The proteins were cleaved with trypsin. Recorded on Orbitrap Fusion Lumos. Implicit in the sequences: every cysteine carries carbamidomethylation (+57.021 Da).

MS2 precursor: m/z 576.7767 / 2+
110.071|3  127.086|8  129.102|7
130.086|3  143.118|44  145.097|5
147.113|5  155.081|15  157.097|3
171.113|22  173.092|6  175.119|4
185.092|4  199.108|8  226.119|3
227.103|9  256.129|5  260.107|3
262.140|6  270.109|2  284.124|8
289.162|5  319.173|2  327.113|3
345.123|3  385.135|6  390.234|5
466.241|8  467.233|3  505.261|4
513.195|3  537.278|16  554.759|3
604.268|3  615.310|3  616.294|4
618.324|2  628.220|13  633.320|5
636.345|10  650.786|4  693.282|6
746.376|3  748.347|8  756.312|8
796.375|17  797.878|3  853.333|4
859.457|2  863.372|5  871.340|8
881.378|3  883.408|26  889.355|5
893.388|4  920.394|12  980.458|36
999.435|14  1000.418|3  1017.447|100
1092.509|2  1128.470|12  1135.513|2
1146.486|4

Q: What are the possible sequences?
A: ATPSCVAFSGR (firm)

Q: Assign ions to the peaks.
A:
a2+ 145.10
b2-H2O+ 155.08
b2+ 173.09
y1+ 175.12
y3+ 319.17
int PSC-H2O 327.11
int PSC 345.12
y4+ 466.24
y5+ 537.28
y6+ 636.35
y7+ 796.38
y8+ 883.41
y9+ 980.46

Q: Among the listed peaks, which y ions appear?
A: y1, y3, y4, y5, y6, y7, y8 and y9.

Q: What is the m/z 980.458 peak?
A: The peak at m/z 980.458 belongs to y9+, i.e. the last 9 residues (PSCVAFSGR), charge 1+.

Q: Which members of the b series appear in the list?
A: b2.

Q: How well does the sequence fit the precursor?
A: Error -0.4 ppm vs. calculated m/z 576.7769.